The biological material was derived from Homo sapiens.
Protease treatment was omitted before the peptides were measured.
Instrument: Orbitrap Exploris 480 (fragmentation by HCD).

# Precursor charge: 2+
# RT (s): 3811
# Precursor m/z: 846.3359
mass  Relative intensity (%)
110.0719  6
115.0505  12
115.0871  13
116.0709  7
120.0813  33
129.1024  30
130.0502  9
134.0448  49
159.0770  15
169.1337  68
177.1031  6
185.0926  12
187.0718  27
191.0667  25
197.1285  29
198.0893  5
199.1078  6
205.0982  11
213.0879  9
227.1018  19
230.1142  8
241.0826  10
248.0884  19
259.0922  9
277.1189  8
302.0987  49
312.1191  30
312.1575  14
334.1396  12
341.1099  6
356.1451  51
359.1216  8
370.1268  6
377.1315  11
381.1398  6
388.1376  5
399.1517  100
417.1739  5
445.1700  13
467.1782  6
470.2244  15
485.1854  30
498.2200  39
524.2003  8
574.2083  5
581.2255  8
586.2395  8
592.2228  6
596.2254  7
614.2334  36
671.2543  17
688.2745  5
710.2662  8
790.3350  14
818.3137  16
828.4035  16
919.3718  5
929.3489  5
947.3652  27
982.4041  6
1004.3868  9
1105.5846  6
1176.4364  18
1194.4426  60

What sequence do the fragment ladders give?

Taking the precursor at m/z 846.3359 with its charge of 2+, we get a neutral mass of 1690.657 Da.

y series, read from the C-terminus, beginning at water plus a proton (19.018):
y1 134.0448: +115.0270 = D
y2 191.0667: +57.0219 = G
y3 248.0884: +57.0217 = G
y4 377.1315: +129.0431 = E
y5 524.2003: +147.0688 = F
y6 581.2255: +57.0252 = G
y7 710.2662: +129.0407 = E
y(n) 1194.4426: +484.1764 = residues left unassigned
The gap from the last y ion to the whole peptide (MH+) is 497.22, which corresponds to residues left unassigned

b series, read from the N-terminus, starting from a proton (1.007):
b(n) 187.0718: +186.0645 = perhaps W, or A + D, or E + G (order unknown)
b(n) 302.0987: +115.0269 = D
b(n) 399.1517: +97.0530 = P
b(n) 498.2200: +99.0683 = V
b(n) 982.4041: +484.1841 = residues left unassigned

These singly charged ions give only part of the sequence: [gap 186.0645]DPV[gap 484.1841]EGFEGGD.

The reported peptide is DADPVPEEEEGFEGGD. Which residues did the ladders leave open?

186.0645: DA, 186.064 by calculation
484.1841: PEEE, 484.181 by calculation
Total: 1690.648 Da calculated, 1690.657 Da from the precursor.

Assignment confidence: very high, 99%
Explained peaks: 115.0505 = int GG, 120.0813 = immonium F, 134.0448 = y1, 159.0770 = a2, 169.1337 = int PV-CO, 177.1031 = int GF-CO, 185.0926 = int DP-CO, 187.0718 = b2, 191.0667 = y2, 197.1285 = int PV, 199.1078 = int PE-CO, 205.0982 = int GF, 213.0879 = int DP, 227.1018 = int PE, 241.0826 = int EE-H2O, 248.0884 = y3, 259.0922 = int EE, 277.1189 = int FE, 302.0987 = b3, 312.1575 = int DPV, 334.1396 = int EGF, 356.1451 = int PEE, 359.1216 = y4-H2O, 370.1268 = int EEE-H2O, 377.1315 = y4, 381.1398 = b4-H2O, 388.1376 = int EEE, 399.1517 = b4, 470.2244 = a5, 485.1854 = int PEEE, 498.2200 = b5, 524.2003 = y5, 581.2255 = y6, 614.2334 = int PEEEE, 671.2543 = int PEEEEG, 710.2662 = y7, 982.4041 = b9, 1176.4364 = y11-H2O, 1194.4426 = y11